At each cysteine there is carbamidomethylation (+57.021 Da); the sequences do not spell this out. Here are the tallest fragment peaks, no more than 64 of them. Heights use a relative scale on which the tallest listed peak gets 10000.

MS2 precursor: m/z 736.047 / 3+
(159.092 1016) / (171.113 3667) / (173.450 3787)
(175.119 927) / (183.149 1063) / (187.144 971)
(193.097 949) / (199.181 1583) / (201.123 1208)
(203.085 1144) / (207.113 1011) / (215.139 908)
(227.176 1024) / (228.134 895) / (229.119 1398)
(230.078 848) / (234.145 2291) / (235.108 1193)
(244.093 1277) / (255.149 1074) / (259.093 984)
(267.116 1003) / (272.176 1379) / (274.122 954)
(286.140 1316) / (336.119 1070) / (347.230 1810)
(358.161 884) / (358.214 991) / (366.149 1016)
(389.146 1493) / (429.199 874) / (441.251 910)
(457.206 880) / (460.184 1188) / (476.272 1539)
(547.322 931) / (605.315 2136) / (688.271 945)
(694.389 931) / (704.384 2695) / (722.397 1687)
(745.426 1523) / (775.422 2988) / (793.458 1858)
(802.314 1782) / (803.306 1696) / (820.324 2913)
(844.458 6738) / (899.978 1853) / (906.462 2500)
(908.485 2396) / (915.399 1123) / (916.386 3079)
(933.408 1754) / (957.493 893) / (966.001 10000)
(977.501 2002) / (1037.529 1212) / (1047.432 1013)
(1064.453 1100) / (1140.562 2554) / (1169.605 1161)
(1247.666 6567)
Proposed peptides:
* (carb)-AIDQPFLMPIEDVFTITGR: long shot
Fragment matches:
1247.666	y11
908.485	y8
793.458	y7
1037.529	y9
1169.605	b10
547.322	y5
694.389	y6
175.119	y1
228.134	b2

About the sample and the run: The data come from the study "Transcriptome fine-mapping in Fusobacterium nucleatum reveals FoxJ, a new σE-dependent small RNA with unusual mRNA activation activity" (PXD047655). Sampled organism(s): Fusobacterium nucleatum subsp. nucleatum ATCC 23726. Sample details: strain: ATCC 23726; material: cells; genome: NZ_CP028109.1. Proteolysis: trypsin. Data were collected with HCD fragmentation on Orbitrap Fusion.